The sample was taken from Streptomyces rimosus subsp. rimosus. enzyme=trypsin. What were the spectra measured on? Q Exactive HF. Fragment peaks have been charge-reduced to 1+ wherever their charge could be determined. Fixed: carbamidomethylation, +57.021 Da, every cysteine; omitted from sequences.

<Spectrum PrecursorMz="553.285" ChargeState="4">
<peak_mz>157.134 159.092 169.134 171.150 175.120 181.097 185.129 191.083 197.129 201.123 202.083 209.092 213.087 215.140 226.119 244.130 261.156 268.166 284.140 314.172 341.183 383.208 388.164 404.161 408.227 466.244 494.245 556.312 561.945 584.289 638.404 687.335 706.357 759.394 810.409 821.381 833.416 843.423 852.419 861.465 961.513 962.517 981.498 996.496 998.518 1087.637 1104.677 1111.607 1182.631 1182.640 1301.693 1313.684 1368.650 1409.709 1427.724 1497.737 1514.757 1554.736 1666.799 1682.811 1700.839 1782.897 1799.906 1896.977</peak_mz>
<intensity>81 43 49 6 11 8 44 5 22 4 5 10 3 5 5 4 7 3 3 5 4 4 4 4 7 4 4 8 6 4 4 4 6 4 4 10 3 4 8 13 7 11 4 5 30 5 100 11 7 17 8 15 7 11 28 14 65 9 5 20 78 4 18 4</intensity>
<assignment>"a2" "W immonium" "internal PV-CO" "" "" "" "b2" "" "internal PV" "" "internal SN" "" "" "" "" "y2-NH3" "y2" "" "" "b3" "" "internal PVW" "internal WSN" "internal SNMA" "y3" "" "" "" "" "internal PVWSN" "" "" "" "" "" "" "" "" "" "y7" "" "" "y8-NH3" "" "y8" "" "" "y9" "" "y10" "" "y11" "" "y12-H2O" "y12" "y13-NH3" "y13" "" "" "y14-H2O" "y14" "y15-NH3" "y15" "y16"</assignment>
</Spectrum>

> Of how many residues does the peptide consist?
19 residues.

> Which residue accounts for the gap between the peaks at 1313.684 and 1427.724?
Peak-to-peak difference 114.040; matches asparagine (N), residue mass 114.043.

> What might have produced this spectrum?
ALEPVWSNMALHRPAEFNK (0.99)

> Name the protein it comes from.
Coproheme decarboxylase (cld, A0ABY3YWL2), residues 107 to 125.

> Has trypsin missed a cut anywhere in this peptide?
No missed sites.

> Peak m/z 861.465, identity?
Assignment for m/z 861.465: y7, i.e. the last 7 residues (RPAEFNK), charge 1+.

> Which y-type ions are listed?
y2, y3, y7, y8, y9, y10, y11, y12, y13, y14, y15 and y16.